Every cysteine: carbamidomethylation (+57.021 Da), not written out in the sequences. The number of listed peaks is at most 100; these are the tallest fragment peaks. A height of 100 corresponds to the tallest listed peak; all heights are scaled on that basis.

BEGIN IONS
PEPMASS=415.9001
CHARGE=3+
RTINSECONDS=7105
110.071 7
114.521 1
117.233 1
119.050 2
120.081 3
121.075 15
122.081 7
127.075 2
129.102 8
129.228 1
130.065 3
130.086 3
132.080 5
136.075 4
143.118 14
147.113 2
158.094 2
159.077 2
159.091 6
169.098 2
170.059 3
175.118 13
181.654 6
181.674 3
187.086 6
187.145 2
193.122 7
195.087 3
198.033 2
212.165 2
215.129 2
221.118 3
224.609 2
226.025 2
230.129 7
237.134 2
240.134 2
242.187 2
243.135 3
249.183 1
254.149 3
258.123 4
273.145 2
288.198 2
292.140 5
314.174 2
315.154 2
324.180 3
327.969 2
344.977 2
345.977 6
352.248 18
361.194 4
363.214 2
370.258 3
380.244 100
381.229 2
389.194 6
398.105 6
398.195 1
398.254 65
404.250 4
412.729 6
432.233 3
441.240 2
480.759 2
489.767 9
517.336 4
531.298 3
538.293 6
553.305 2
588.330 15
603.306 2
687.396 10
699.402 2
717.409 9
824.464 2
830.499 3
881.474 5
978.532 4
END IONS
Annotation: 175.118: y1; 361.194: y2; 432.233: y3; 531.298: y4; 588.330: y5; 687.396: y6; 824.464: y7; 412.729: y7 2+; 881.474: y8; 441.240: y8 2+; 978.532: y9; 489.767: y9 2+; 538.293: y10 2+; 158.094: y1-NH3; 143.118: a2; 292.140: internal-PGH; 389.194: internal-PPGH; 110.071: H immonium; 159.091: W immonium
ID: GIPPGHVGVAWR
Confidence: 99%
Alternatives: none
Chemical formula: C58H88N18O13
Calculated mass: 1244.6778 Da
Explained intensity: 25%
Bond coverage: 10 of 11
Source protein: 3-methyl-2-oxobutanoate dehydrogenase subunit alpha (bkdA, P9WIS3)
Neutral mass: 1244.678 Da
Residues whose order the peaks leave open: G1-I2

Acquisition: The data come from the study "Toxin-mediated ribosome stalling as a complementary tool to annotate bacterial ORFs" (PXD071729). Sample organism: Mycobacterium tuberculosis H37Rv. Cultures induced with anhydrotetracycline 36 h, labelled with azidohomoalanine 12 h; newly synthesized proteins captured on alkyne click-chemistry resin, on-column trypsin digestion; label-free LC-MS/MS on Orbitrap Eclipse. Digested with trypsin. Spectra were acquired on Orbitrap Eclipse.